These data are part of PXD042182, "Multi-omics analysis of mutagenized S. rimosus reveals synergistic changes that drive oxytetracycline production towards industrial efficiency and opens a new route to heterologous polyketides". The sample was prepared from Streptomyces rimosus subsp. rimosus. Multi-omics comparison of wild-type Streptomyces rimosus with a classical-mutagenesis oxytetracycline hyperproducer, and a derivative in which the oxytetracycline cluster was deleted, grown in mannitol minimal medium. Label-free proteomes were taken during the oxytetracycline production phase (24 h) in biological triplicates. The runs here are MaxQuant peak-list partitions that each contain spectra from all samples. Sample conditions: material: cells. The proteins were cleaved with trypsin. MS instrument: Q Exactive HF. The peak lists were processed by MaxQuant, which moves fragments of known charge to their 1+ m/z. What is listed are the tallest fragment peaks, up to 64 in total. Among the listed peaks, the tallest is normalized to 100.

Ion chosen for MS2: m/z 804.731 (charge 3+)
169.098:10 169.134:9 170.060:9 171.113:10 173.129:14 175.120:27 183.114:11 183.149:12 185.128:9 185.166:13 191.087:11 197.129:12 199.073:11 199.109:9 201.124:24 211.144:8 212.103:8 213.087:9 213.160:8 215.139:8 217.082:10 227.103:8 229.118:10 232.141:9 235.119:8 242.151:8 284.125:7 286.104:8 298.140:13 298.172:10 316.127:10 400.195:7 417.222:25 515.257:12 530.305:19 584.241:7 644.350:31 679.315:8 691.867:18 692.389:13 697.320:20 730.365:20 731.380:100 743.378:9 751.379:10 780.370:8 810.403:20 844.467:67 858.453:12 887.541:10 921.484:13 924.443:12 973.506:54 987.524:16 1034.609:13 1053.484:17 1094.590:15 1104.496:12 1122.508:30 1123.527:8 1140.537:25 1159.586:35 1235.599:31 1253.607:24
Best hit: ESTEHLLNESLWELSNINAGR, probability 0.99
Modified residues: none
Formula: C103H162N30O37
Calculated monoisotopic mass: 2411.1717 Da
Bonds covered: 16 of 20
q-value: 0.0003
Protein: Terpene synthase (cyc2, A0ABY3Z9B0)
Protein's organism: Streptomyces rimosus
Neutral mass: 2411.171 Da
Assigned peaks: y1 +R at 175.120, y2 +G at 232.141, y4 +NA at 417.222, y5 +I at 530.305, y6 +N at 644.350, y7 +S at 731.380, y8 +L at 844.467, y9 +E at 973.506, y10 +W at 1159.586, y15 2+ at 858.453, b2 +ES at 217.082, b5 +TEH at 584.241, b6 +L at 697.320, b7 +L at 810.403, b8 +N at 924.443, b9 +E at 1053.484, b10 +S at 1140.537, b11 +L at 1253.607, y4-NH3 at 400.195, b2-H2O at 199.073, b6-H2O at 679.315, b10-H2O at 1122.508, b11-H2O at 1235.599, internal-SL-CO at 173.129, internal-SL-H2O at 183.114, internal-SL at 201.124